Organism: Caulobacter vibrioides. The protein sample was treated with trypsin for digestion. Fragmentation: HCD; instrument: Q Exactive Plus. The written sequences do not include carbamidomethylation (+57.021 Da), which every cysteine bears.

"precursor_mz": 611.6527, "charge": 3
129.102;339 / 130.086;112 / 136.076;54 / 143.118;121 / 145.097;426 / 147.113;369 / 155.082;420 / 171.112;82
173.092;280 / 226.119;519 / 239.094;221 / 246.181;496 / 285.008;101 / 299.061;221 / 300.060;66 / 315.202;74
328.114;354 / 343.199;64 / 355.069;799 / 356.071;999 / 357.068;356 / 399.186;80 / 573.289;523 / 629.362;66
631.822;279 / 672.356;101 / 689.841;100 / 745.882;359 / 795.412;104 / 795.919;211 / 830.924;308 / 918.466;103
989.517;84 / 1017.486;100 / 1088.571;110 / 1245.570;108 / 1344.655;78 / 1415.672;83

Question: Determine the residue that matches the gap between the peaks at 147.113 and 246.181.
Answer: Between the peaks lies a gap of 99.068, matching valine (V), for which the residue mass is 99.068.

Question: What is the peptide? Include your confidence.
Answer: ATAVLDGRDYVVPDDVK, 0.99

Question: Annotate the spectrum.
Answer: y1-18 129.102 | y1-17 130.086 | immonium Y 136.076 | int AV-28 143.118 | a2 145.097 | y1 147.113 | b2-18 155.082 | int AV 171.112 | b2 173.092 | b3-18 226.119 | y2 246.181 | a4 315.202 | int PDD 328.114 | b4 343.199 | y5 573.289 | y11(2+) 631.822 | y6 672.356 | y13(2+) 745.882 | y14(2+) 795.412 | y15(2+) 830.924